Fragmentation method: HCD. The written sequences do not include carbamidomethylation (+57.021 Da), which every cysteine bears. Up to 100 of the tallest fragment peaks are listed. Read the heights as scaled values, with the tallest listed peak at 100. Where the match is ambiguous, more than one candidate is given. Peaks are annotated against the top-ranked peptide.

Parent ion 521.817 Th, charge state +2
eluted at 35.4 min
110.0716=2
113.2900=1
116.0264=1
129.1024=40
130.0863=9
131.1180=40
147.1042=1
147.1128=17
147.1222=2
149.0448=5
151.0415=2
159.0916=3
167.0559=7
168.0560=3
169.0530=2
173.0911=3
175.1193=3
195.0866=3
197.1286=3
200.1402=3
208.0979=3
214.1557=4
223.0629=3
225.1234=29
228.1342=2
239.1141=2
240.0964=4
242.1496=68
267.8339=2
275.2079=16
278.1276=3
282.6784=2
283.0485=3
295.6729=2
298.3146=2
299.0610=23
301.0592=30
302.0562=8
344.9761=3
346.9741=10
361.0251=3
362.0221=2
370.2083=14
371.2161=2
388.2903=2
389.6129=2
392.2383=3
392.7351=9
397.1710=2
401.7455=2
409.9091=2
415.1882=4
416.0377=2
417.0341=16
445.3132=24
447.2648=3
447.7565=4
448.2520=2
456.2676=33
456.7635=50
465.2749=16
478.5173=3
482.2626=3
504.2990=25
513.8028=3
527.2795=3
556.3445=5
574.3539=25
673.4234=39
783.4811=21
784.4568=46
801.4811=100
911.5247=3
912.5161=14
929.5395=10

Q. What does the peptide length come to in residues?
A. Length: 9 residues.

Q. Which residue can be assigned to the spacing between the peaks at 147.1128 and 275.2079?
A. A gap of 128.0951 fits lysine (K), residue mass 128.0950.

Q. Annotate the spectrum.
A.
147.1128 y1
275.2079 y2
388.2903 y3
445.3132 y4
574.3539 y5
673.4234 y6
801.4811 y7
929.5395 y8
465.2749 y8 2+
242.1496 b2
370.2083 b3
129.1024 y1-H2O
130.0863 y1-NH3
556.3445 y5-H2O
784.4568 y7-NH3
392.2383 y7-H2O 2+
392.7351 y7-NH3 2+
911.5247 y8-H2O
912.5161 y8-NH3
456.2676 y8-H2O 2+
456.7635 y8-NH3 2+
225.1234 b2-NH3
214.1557 a2
200.1402 int(QV-CO)
228.1342 int(QV)

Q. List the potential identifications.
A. LQQVEGLKK (confident, 99%)

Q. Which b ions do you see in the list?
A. b2 and b3.

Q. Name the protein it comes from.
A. RUN and FYVE domain-containing protein 1 (RUFY1, Q96T51), residues 579 to 587.

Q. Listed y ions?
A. y1, y2, y3, y4, y5, y6, y7 and y8.